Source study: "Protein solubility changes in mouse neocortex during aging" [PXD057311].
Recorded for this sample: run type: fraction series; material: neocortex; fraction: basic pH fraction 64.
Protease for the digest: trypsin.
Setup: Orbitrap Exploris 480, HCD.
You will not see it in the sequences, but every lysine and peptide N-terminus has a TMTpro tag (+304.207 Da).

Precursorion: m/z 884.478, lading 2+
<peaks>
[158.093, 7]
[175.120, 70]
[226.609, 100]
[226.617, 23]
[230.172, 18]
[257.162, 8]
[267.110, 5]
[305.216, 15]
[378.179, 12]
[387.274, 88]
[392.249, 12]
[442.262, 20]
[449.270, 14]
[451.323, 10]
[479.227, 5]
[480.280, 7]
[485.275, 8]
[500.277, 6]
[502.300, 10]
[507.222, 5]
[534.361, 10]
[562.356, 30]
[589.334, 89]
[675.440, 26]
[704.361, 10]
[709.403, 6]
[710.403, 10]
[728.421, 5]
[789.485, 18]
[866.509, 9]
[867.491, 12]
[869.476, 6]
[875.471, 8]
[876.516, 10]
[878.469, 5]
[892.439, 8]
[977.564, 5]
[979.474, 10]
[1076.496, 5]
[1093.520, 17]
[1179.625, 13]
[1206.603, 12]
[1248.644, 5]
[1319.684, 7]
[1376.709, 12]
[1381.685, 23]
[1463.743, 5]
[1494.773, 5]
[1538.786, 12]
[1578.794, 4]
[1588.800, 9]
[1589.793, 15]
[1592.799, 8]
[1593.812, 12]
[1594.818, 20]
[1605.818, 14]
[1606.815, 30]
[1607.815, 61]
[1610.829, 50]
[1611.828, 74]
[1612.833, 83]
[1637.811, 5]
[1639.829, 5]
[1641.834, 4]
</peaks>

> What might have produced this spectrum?
SGLLNSTSDSDLVR
Match probability: 0.99

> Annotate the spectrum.
175.12: y1
387.27: y3
502.30: y4
589.33: y5
704.36: y6
892.44: y8
979.47: y9
1093.52: y10
1206.60: y11
1319.68: y12
1376.71: y13
392.25: b1
449.27: b2
562.36: b3
675.44: b4
789.49: b5
876.52: b6
977.56: b7
1179.63: b9
1381.69: b11
1494.77: b12
158.09: y1-NH3
257.16: y2-NH3
485.28: y4-NH3
1076.50: y10-NH3
1248.64: b10-H2O
534.36: a3
875.47: p-H2O(2+)
305.22: tag ion

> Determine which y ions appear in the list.
y1, y3, y4, y5, y6, y8, y9, y10, y11, y12 and y13.